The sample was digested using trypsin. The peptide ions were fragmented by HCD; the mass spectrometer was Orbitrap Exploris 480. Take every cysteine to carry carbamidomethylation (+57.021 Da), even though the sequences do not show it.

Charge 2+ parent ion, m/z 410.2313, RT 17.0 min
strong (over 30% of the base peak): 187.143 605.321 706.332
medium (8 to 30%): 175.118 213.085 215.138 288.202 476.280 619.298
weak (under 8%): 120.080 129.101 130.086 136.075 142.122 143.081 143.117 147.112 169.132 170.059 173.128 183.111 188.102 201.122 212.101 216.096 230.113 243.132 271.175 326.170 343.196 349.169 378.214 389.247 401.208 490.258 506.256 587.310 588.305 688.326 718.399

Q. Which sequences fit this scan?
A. {"TIESTIR": "secure"}

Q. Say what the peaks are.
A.
ion	m/z
a2	187.14
y5	605.32
y2	288.20
y4	476.28
b2	215.14
y1	175.12
y5-H2O	587.31
y6	718.40
y2-NH3	271.18
internal IE	243.13
y3	389.25
b3-H2O	326.17

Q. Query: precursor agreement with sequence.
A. The expected m/z is 410.2322, making the error -2.1 ppm.